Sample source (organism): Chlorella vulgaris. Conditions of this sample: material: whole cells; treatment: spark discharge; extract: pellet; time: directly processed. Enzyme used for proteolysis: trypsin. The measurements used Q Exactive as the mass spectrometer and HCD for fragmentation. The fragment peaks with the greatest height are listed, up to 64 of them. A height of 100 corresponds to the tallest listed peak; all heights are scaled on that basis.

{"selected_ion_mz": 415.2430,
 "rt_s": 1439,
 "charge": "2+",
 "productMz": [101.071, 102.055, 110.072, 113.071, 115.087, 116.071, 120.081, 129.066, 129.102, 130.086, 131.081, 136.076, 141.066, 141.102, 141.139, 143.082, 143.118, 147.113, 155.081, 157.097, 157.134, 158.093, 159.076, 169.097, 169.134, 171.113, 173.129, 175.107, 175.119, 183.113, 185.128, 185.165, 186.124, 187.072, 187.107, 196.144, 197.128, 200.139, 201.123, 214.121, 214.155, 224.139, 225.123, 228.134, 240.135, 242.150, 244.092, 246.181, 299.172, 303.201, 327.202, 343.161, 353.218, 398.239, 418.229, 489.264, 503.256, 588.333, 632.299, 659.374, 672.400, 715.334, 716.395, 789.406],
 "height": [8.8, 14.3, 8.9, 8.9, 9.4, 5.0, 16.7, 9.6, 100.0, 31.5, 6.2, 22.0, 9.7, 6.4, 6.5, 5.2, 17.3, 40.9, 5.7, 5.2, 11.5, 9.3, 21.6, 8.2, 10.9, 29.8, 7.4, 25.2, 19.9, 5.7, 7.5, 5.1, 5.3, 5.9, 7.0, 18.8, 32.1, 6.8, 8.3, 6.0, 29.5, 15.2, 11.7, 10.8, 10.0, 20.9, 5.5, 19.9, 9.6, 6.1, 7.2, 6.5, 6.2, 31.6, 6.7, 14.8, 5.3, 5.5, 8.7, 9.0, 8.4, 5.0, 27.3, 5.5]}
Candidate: IGAVAGDVK (99%)
PTMs: none
Calculated mass: 828.4705 Da
Precursor mass error: +1.1 ppm
Matched intensity: 46%
Bonds covered: 7 of 8
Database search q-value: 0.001
Organism: Chlorella vulgaris
Peptide ends: one end was not made by the enzyme
Stretches of unproven order: G6-D7
Explained peaks:
129.102 y1-H2O
147.113 y1
130.086 y1-NH3
171.113 b2
214.155 a3
716.395 y8
242.150 b3
246.181 y2
143.118 a2
224.139 b3-H2O
489.264 y5
228.134 internal GAV
299.172 internal GAVA
659.374 y7
418.229 y4
343.161 internal VAGD
244.092 internal AGD
588.333 y6